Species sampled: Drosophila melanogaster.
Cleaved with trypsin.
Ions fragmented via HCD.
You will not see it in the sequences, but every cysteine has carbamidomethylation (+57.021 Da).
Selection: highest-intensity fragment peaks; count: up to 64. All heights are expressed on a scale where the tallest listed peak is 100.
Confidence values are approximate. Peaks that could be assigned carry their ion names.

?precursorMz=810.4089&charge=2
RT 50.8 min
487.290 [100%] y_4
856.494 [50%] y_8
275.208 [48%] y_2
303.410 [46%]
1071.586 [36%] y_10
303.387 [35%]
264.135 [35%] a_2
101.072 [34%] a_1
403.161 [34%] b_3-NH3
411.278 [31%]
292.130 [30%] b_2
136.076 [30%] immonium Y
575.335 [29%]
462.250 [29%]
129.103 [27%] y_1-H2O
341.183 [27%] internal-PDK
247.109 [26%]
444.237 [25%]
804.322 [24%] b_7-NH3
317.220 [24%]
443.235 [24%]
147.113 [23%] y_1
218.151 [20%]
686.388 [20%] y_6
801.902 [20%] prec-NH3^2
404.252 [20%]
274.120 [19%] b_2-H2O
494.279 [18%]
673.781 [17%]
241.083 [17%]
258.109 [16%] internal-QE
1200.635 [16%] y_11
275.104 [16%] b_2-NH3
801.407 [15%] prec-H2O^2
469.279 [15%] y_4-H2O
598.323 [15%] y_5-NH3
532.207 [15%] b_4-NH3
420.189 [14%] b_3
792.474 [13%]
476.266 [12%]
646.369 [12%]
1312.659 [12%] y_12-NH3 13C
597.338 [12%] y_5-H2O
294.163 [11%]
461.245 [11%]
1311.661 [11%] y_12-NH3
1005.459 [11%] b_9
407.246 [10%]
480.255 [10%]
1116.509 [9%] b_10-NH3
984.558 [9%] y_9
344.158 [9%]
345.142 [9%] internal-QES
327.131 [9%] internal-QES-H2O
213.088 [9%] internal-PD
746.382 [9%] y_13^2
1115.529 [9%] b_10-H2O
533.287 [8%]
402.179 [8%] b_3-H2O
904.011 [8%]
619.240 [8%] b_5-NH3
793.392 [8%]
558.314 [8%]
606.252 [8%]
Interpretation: QYQESQGLAQPDKK
Match confidence: almost certain
Formula: C69H110N20O25 | Bond coverage: 11 of 13 | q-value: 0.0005 | Organism: Drosophila melanogaster | Order not fixed by the main ion series: G7-L8, P11-D12